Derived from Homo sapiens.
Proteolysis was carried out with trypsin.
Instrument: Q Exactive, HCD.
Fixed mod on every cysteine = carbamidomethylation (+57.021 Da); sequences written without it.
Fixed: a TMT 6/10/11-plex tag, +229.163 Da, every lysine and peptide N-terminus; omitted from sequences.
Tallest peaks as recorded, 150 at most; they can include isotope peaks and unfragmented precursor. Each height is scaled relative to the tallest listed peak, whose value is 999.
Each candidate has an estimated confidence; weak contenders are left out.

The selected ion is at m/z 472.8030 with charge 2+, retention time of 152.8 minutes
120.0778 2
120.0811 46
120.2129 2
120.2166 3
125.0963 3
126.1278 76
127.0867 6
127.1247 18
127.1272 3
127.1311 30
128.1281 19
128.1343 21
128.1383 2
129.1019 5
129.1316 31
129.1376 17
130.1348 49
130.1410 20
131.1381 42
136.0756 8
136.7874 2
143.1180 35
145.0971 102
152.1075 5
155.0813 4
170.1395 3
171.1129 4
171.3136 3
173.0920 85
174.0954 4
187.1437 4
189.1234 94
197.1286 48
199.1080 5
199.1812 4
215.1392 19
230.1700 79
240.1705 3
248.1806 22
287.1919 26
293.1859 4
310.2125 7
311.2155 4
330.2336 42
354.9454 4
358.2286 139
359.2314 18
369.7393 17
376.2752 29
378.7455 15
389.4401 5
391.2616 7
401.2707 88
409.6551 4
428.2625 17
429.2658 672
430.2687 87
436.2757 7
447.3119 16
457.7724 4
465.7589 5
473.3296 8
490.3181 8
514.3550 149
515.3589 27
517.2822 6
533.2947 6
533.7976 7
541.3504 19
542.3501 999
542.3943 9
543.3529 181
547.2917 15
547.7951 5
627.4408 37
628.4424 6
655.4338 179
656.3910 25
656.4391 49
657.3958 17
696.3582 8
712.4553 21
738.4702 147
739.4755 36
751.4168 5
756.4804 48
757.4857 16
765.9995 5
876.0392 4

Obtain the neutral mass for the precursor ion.
943.591 Da, calculated as (m/z − 1.00728) × 2.

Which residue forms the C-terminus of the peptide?
V = valine.

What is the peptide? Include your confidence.
  GAALITAV | 99%

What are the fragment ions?
189.12: y(2) +AV
287.19: b(1) +G
358.23: b(2) +A
429.27: b(3) +A
542.35: b(4) +L
655.43: b(5) +I
756.48: b(6) +T
171.11: y(2)-H2O
738.47: b(6)-H2O
330.23: a(2)
401.27: a(3)
514.36: a(4)
627.44: a(5)
145.10: int TA-CO
155.08: int TA-H2O
173.09: int TA
187.14: int IT-CO
197.13: int IT-H2O
215.14: int IT
230.17: cleaved tag
126.13: reporter ion
127.12: reporter ion
127.13: reporter ion
127.13: reporter ion
128.13: reporter ion
128.13: reporter ion
128.14: reporter ion
129.13: reporter ion
129.14: reporter ion
130.13: reporter ion
130.14: reporter ion
131.14: reporter ion
174.10: int TA isotope
359.23: b(2) isotope
430.27: b(3) isotope
515.36: a(4) isotope
543.35: b(4) isotope
628.44: a(5) isotope
656.44: b(5) isotope
739.48: b(6)-H2O isotope
757.49: b(6) isotope

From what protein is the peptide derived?
Hexokinase HKDC1 (HKDC1, Q2TB90), residues 899 to 906; the same sequence is also encoded elsewhere (other genes: 2).

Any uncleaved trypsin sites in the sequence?
Zero.

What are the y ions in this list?
y2.

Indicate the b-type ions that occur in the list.
b1, b2, b3, b4, b5 and b6.